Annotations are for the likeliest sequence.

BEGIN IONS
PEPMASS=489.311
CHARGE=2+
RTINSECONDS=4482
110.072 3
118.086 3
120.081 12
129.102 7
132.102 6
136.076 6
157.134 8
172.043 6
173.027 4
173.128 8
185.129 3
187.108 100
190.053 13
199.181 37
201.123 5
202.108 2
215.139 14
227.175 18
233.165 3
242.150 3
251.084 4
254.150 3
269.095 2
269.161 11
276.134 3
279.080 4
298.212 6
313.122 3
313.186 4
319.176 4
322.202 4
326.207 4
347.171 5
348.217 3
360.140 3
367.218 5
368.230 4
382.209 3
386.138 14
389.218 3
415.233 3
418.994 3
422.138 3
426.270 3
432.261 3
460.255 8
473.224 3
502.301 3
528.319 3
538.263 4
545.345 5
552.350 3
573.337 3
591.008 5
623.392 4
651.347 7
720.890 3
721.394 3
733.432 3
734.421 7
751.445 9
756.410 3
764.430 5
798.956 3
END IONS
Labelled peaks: 110.07 is imm. H, 132.10 is y1, 199.18 is a2, 227.18 is b2, 269.16 is y2, 313.19 is LQA internal, 368.23 is y3, 426.27 is b4, 552.35 is y5, 623.39 is y6, 734.42 is y7-17, 751.45 is y7
Top candidate: ILQALAVHL [near certain]
PTMs: none; Molecular formula: C46H80N12O11; Bond coverage: 6 of 8; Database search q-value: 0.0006; Protein: ADP-ribosylhydrolase ARH3 (ADPRS, Q9NX46); Protein's organism: Homo sapiens; Precursor neutral mass: 976.607 Da; Order not shown by the fragments: L5-A6

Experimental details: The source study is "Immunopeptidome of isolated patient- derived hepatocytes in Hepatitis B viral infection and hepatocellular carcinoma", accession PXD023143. Source organism: Homo sapiens. Experimental condition: extract: HLA-I bound peptides (immunoprecipitation). Data were acquired on peptides that had not been treated with a protease. Instrument: Orbitrap Fusion Lumos; fragmentation: HCD.